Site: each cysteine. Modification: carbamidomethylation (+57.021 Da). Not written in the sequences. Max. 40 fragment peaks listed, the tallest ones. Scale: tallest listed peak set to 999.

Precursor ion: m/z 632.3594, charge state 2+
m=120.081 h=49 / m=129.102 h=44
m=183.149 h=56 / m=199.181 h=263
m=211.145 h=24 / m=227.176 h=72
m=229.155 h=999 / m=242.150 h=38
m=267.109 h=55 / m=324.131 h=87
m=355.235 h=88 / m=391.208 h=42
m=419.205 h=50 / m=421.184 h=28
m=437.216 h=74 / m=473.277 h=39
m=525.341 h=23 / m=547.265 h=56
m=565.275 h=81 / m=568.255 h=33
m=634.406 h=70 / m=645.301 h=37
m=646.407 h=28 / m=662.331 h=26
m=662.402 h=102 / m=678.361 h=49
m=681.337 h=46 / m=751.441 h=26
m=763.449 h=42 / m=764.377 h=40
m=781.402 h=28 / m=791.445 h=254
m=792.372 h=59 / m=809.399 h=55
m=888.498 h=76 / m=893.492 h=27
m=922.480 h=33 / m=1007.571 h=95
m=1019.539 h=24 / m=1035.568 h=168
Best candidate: LIQLGHEPFPL (very high, 99%)
Chemical formula: C61H94N14O15
Monoisotopic mass: 1262.7023 Da
Backbone bonds with an ion: 7 of 10
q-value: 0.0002
From protein: Mitochondrial carrier (mtch-1, H2KYJ5)
Precursor neutral mass: 1262.704 Da
Specificity: one end was not made by the enzyme
Residues whose order the peaks leave open: L4-G5, P10-L11
Ion assignments:
  120.08 Imm-F
  199.18 a2
  211.15 y2-H2O
  227.18 b2
  229.16 y2
  242.15 int IQ
  267.11 int HE
  324.13 int GHE
  355.24 b3
  421.18 int GHEP
  437.22 int LGHE
  473.28 y4
  525.34 b5
  634.41 a6
  662.40 b6
  763.45 a7
  791.45 b7
  888.50 b8
  1007.57 a9
  1019.54 y9-H2O
  1035.57 b9

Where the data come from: Organism(s): Caenorhabditis elegans. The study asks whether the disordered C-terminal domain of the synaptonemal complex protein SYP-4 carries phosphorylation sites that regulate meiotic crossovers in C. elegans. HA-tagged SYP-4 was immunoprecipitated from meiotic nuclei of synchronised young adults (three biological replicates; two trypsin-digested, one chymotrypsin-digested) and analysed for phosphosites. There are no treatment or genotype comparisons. The sample: strain: syp-4::ha(ie29); gfp::cosa-1(meIs8); genotype: HA-tagged SYP-4, GFP-tagged COSA-1; material: meiotic nuclei from germline; time: young adult (48 hours after L1); medium: peptone-enriched nematode growth medium with E. coli OP50; treatment: bait: anti-HA antibody (SYP-4::HA); extract: anti-HA immunoprecipitation, in-gel digestion. Proteins were digested with chymotrypsin.